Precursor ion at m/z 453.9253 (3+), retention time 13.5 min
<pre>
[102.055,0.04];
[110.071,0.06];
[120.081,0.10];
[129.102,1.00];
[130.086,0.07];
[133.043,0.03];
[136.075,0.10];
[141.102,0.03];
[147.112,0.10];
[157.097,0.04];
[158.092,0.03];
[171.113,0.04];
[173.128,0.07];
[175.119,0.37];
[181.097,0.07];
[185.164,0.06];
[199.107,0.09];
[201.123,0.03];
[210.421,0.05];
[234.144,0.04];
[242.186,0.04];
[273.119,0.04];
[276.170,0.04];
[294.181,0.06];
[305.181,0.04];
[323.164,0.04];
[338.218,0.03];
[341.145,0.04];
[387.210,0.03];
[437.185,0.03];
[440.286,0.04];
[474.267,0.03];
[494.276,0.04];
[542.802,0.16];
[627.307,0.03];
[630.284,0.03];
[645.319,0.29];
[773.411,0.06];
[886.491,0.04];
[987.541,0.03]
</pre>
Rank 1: FKPTIKPAGDASK
Reliability: 0.99
PTMs: none
Calculated mass: 1358.7558 Da
Error: -1.3 ppm
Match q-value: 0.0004
Protein: Filamin-A-like (LOC116305872, A0A6P8IWE9)
Protein positions: 1411-1423
Cleavage: one end was not made by the enzyme
Order not fixed by the main ion series: F1-K2, P7-D10
What each peak is: y(1) +K (147.112); y(2) +S (234.144); y(3) +A (305.181); y(7) (645.319); y(7)^2 (323.164); y(8) +K (773.411); y(8)^2 (387.210); y(9) +I (886.491); y(10) +T (987.541); y(10)^2 (494.276); y(11)^2 +P (542.802); b(2) +FK (276.170); b(4) +PT (474.267); b(5)^2 +I (294.181); y(1)-H2O (129.102); y(1)-NH3 (130.086); y(7)-H2O (627.307); int(PAGD) (341.145); int(KPTI) (440.286); imm(F) (120.081)

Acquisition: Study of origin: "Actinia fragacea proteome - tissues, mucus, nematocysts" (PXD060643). The sample is from Actinia fragacea. Experimental condition: extract: SDT buffer protein extract, trypsin digest. Protein digestion was performed with trypsin. Instrument: Q Exactive HF (fragmentation by HCD).